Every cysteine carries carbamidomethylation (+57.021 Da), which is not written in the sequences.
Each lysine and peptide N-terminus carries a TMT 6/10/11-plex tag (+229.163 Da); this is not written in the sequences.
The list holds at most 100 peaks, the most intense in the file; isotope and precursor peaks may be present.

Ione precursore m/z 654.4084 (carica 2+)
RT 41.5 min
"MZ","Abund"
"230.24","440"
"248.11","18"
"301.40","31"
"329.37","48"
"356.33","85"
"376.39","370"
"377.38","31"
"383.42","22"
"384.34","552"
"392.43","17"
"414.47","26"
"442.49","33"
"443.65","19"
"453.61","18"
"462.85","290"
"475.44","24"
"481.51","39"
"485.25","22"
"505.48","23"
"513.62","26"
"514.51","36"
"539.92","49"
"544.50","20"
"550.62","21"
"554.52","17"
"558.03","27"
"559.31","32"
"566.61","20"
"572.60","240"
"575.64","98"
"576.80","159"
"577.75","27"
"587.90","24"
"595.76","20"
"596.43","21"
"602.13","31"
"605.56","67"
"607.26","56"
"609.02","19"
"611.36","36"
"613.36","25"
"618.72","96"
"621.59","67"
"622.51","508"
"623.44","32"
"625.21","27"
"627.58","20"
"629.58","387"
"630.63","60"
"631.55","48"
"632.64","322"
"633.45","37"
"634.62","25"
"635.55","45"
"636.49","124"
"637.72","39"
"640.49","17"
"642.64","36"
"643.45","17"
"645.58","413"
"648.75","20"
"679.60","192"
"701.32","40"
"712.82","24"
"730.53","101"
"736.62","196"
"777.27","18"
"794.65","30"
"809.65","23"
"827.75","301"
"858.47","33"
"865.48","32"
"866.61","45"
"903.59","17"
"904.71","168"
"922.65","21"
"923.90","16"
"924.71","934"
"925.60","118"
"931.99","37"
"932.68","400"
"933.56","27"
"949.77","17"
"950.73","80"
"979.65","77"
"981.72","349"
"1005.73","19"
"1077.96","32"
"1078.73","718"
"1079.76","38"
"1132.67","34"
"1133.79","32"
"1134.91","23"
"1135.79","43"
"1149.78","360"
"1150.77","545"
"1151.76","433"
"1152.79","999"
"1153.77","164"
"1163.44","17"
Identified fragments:
* 376.39 = y1
* 475.44 = y2
* 572.60 = y3
* 629.58 = y4
* 730.53 = y5
* 827.75 = y6
* 924.71 = y7
* 462.85 = y7++
* 981.72 = y8
* 384.34 = b2
* 481.51 = b3
* 679.60 = b5
* 736.62 = b6
* 932.68 = b8
* 554.52 = y3-H2O
* 809.65 = y6-H2O
* 356.33 = a2
* 904.71 = a8
* 645.58 = p-H2O++
* 377.38 = y1 iso1
* 630.63 = y4 iso1
* 925.60 = y7 iso1
* 933.56 = b8 iso1
Proposed sequence: PGPPTGPVK
Conf.: near certain
Monoisotopic mass: 1306.8015 Da; Explained intensity: 43%; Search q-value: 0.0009; Protein: Titin (Ttn, A2ASS6); Location: 24030-24038; Protein's organism: Mus musculus; Precursor neutral mass: 1306.802 Da; Order not fixed by the main ion series: none

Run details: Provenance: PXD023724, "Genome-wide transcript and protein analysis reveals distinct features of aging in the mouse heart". In terms of species, the sample is from Mus musculus. Proteins were cut into peptides with trypsin. Tandem mass spectra were obtained on Orbitrap Fusion by means of CID fragmentation. Fragment tolerance: 0.5 m/z.